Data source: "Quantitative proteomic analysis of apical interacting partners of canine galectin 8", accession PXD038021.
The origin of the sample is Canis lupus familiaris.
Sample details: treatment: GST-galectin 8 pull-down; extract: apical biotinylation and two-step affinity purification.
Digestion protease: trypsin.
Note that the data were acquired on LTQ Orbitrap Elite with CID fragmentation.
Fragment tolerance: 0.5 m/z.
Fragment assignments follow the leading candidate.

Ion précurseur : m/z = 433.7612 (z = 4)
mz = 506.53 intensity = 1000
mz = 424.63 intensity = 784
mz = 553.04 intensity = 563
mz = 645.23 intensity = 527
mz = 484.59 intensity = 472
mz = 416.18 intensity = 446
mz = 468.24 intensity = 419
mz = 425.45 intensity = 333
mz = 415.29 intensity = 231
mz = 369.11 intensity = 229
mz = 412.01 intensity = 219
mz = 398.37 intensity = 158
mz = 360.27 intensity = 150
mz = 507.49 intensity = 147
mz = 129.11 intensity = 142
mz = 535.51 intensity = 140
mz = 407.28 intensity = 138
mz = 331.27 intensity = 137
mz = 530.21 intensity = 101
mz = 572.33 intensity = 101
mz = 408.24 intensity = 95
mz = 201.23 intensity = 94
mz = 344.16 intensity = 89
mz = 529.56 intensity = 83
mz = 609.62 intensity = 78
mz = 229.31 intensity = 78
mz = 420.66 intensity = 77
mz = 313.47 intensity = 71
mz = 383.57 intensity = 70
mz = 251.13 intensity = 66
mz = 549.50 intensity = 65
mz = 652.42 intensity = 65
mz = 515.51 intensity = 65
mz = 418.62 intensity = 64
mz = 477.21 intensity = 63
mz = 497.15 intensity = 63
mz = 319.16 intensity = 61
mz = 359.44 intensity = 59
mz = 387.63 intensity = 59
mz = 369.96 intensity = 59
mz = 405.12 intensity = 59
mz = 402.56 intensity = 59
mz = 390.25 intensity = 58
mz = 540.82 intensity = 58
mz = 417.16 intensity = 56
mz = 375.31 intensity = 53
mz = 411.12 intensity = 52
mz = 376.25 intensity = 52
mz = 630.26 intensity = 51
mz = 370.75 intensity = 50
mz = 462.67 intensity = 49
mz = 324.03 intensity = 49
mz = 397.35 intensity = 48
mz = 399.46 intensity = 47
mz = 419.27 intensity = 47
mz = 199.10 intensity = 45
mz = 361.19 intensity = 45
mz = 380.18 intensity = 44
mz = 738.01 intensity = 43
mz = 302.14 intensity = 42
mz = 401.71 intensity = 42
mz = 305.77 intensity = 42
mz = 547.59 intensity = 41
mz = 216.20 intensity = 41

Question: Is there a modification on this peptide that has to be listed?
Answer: No, none.

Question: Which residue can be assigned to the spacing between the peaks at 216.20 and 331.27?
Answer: Difference 115.07, in line with aspartate (D) (residue mass 115.03).

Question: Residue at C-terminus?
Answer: Lysine, written K.

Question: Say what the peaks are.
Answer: 129.11 (y1-18), 216.20 (b2), 331.27 (b3), 369.11 (y9(3+)), 416.18 (b11(3+)), 468.24 (y12(3+)), 484.59 (y8(2+)), 506.53 (y13(3+)), 529.56 (b14(3+)), 553.04 (y9(2+)), 645.23 (y11(2+))

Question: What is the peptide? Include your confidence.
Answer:
- SKDIALHLNPRLNIK, probability 99%